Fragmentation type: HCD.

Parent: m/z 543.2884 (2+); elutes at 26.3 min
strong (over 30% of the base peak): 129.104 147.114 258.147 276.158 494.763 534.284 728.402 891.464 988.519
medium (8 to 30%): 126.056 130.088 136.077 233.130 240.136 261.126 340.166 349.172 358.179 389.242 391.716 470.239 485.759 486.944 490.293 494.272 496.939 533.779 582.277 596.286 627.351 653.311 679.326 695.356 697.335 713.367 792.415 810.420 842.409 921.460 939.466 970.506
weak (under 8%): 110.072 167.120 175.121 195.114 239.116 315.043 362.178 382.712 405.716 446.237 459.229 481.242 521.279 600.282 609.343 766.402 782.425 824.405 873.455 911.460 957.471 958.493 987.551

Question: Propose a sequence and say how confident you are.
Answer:
* PPYTHTIQ(+0.98)K: confident

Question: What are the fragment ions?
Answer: 110.07 is immonium H; 129.10 is y1-H2O; 130.09 is y1-NH3; 136.08 is immonium Y; 147.11 is y1; 167.12 is a2; 195.11 is b2; 233.13 is int PY-CO; 239.12 is int TH; 258.15 is y2-H2O; 261.13 is int PY; 276.16 is y2; 340.17 is b3-H2O; 349.17 is b6++; 358.18 is b3; 389.24 is y3; 405.72 is b7++; 446.24 is y7++; 459.23 is b4; 470.24 is b8++; 481.24 is int HTIQ(+0.98); 485.76 is y8-H2O++; 490.29 is y4; 494.76 is y8++; 534.28 is p-H2O++; 596.29 is b5; 600.28 is int PYTHT; 609.34 is y5-H2O; 627.35 is y5; 679.33 is b6-H2O; 697.34 is b6; 713.37 is int PYTHTI; 728.40 is y6; 782.43 is a7; 792.42 is b7-H2O; 810.42 is b7; 873.46 is y7-H2O; 891.46 is y7; 921.46 is b8-H2O; 939.47 is b8; 970.51 is y8-H2O; 988.52 is y8

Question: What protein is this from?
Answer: Epidermal growth factor receptor kinase substrate 8 (EPS8, Q12929), residues 600 to 608.